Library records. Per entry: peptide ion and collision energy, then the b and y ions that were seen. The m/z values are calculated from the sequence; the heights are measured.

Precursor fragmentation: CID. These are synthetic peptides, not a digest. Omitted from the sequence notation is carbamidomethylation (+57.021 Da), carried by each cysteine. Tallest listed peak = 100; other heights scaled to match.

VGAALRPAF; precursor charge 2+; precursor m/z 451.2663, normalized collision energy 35
802.457  29 y(8); 745.436  38 y(7); 736.446  23 b(8); 674.398  47 y(6); 665.409  1 b(7); 603.361  100 y(5); 568.357  67 b(6); 490.277  64 y(4); 412.255  33 b(5); 401.732  5 y(8)^2
373.221  33 y(7)^2; 368.727  34 b(8)^2; 337.703  3 y(6)^2; 334.176  59 y(3); 333.208  3 b(7)^2; 299.171  31 b(4); 284.682  1 b(6)^2; 237.123  2 y(2); 228.134  27 b(3); 166.086  18 y(1)
157.097  19 b(2)

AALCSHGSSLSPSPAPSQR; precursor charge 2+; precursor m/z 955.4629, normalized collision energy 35
1735.807  5 b(18); 1654.760  2 y(16); 1494.729  11 y(15); 1423.663  34 b(15); 1407.698  19 y(14); 1270.639  75 y(13); 1255.574  19 b(13); 1213.617  22 y(12); 1168.542  2 b(12); 1126.585  24 y(11)
1071.489  43 b(11); 1039.553  17 y(10); 984.457  21 b(10); 926.469  77 y(9); 919.944  6 y(18)^2; 884.426  22 y(17)^2; 871.373  8 b(9); 839.437  100 y(8); 827.884  21 y(16)^2; 784.341  17 b(8)
747.868  8 y(15)^2; 742.384  8 y(7); 704.352  14 y(14)^2; 697.309  11 b(7); 655.352  34 y(6); 640.287  17 b(6); 558.299  3 y(5); 487.262  34 y(4); 390.210  1 y(3)

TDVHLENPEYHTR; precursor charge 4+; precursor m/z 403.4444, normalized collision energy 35
809.379  2 b(7); 648.310  2 y(10)^2; 579.781  12 y(9)^2; 576.289  11 y(4); 566.293  2 b(5); 523.239  4 y(8)^2; 518.241  7 b(9)^2; 503.908  100 y(12)^3; 479.553  2 b(12)^3; 465.565  99 y(11)^3
458.717  8 y(7)^2; 453.719  3 b(8)^2; 453.209  5 b(4); 445.870  2 b(11)^3; 432.542  15 y(10)^3; 413.226  4 y(3); 386.856  7 y(9)^3; 348.172  3 b(6)^2; 316.150  1 b(3); 288.648  15 y(4)^2
283.650  1 b(5)^2; 276.167  3 y(2); 268.133  3 y(6)^3; 227.108  3 b(4)^2; 217.082  8 b(2); 207.116  2 y(3)^2

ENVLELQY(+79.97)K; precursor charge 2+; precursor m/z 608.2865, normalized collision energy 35
1086.523  1 y(8); 1069.460  4 b(8); 972.480  15 y(7); 873.412  94 y(6); 826.430  4 b(7); 760.328  68 y(5); 698.372  6 b(6); 631.285  100 y(4); 585.288  13 b(5); 543.765  4 y(8)^2
518.201  48 y(3); 486.744  16 y(7)^2; 456.245  8 b(4); 437.210  5 y(6)^2; 390.142  26 y(2); 343.161  16 b(3); 316.146  1 y(4)^2; 244.093  11 b(2)

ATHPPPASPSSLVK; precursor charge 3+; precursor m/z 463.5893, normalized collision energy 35
788.451  5 y(8); 759.378  29 b(8); 717.414  22 y(7); 672.346  35 b(7); 659.362  1 y(13)^2; 630.382  98 y(6); 621.828  6 b(13)^2; 608.838  2 y(12)^2; 601.309  5 b(6); 572.293  18 b(12)^2
540.308  6 y(11)^2; 533.329  13 y(5); 515.751  5 b(11)^2; 504.257  6 b(5); 472.235  1 b(10)^2; 446.297  12 y(4); 443.256  4 y(9)^2; 428.719  4 b(9)^2; 407.204  3 b(4); 394.729  3 y(8)^2
380.193  79 b(8)^2; 359.265  60 y(3); 336.677  23 b(7)^2; 315.695  100 y(6)^2; 310.151  17 b(3); 301.158  11 b(6)^2; 252.632  3 b(5)^2; 246.181  2 y(2); 173.092  2 b(2); 147.113  3 y(1)

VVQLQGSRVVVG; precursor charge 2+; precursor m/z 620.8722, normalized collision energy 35
1066.637  19 b(10); 967.568  13 b(9); 868.500  7 b(8); 801.458  3 y(8); 673.399  2 y(7); 583.356  100 b(11)^2; 571.338  1 y(11)^2; 568.345  2 b(5); 533.822  86 b(10)^2; 521.804  2 y(10)^2
484.288  25 b(9)^2; 434.754  5 b(8)^2; 373.245  2 y(4); 274.176  1 y(3)

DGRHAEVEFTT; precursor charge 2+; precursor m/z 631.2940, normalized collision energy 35
1041.475  22 b(9); 933.431  1 y(8); 894.406  33 b(8); 765.364  30 b(7); 725.335  1 y(6); 666.295  15 b(6); 596.293  4 y(5); 573.781  17 y(10)^2; 571.765  100 b(10)^2; 537.253  7 b(5)
521.241  57 b(9)^2; 497.224  4 y(4); 466.216  3 b(4); 447.707  28 b(8)^2; 383.186  4 b(7)^2; 368.182  3 y(3); 333.651  2 b(6)^2; 329.157  1 b(3); 221.113  7 y(2)

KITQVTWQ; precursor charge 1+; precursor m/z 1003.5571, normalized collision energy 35
875.462  5 y(7); 857.488  100 b(7); 762.378  4 y(6); 671.409  20 b(6); 661.330  3 y(5); 570.361  24 b(5); 533.272  2 y(4); 471.293  2 b(4); 434.203  1 y(3); 343.234  1 b(3)
333.156  1 y(2)

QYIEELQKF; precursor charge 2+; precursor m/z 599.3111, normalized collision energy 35
906.493  62 y(7); 904.441  75 b(7); 793.409  100 y(6); 776.383  25 b(6); 664.366  75 y(5); 535.324  62 y(4); 516.772  100 b(8)^2; 453.750  25 y(7)^2; 422.240  50 y(3); 405.213  50 b(3)
294.181  100 y(2); 292.129  25 b(2)

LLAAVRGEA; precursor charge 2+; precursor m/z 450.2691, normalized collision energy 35
810.483  4 b(8); 786.447  4 y(8); 681.441  2 b(7); 673.363  100 y(7); 624.419  5 b(6); 602.326  18 y(6); 531.289  20 y(5); 468.318  6 b(5); 432.220  27 y(4); 405.745  39 b(8)^2
393.727  18 y(8)^2; 369.250  11 b(4); 341.224  7 b(7)^2; 337.185  6 y(7)^2; 312.713  2 b(6)^2; 301.666  7 y(6)^2; 298.213  13 b(3); 276.119  4 y(3); 227.175  41 b(2)

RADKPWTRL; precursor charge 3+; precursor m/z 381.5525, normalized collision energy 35
672.383  12 y(5); 575.330  27 y(4); 506.278  2 b(8)^2; 471.267  44 b(4); 458.256  5 y(7)^2; 400.742  5 y(6)^2; 389.251  22 y(3); 343.172  32 b(3); 336.695  100 y(5)^2; 288.203  2 y(2)
284.664  20 b(5)^2; 228.146  5 b(2)

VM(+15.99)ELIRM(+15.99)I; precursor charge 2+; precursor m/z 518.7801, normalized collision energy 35
937.485  3 y(7); 905.458  4 b(7); 790.449  100 y(6); 758.423  14 b(6); 661.407  27 y(5); 602.322  26 b(5); 548.323  41 y(4); 489.238  32 b(4); 469.246  23 y(7)^2; 453.233  56 b(7)^2
435.238  71 y(3); 395.728  2 y(6)^2; 379.715  6 b(6)^2; 376.154  21 b(3); 279.137  7 y(2); 247.111  29 b(2)

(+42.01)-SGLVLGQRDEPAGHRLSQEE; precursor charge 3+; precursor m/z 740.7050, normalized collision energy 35
1322.670  1 b(13); 1265.648  1 b(12); 1252.592  3 y(11); 1123.549  7 y(10); 1097.559  15 b(10); 1046.032  5 y(19)^2; 1037.027  10 b(19)^2; 1026.496  3 y(9); 1017.522  1 y(18)^2; 972.506  15 b(18)^2
968.516  24 b(9); 960.980  64 y(17)^2; 955.459  8 y(8); 911.446  100 y(16)^2; 908.477  5 b(17)^2; 898.438  4 y(7); 864.961  7 b(16)^2; 854.904  47 y(15)^2; 853.489  1 b(8); 826.393  6 y(14)^2
808.419  4 b(15)^2; 762.363  7 y(13)^2; 761.379  5 y(6); 730.368  1 b(14)^2; 684.313  2 y(12)^2; 626.799  8 y(11)^2; 605.278  2 y(5); 569.329  1 b(6); 562.278  14 y(10)^2; 513.752  1 y(9)^2
512.308  3 b(5); 492.194  1 y(4); 478.233  3 y(8)^2; 449.723  2 y(7)^2; 405.162  1 y(3); 399.224  17 b(4); 381.193  1 y(6)^2; 300.155  19 b(3)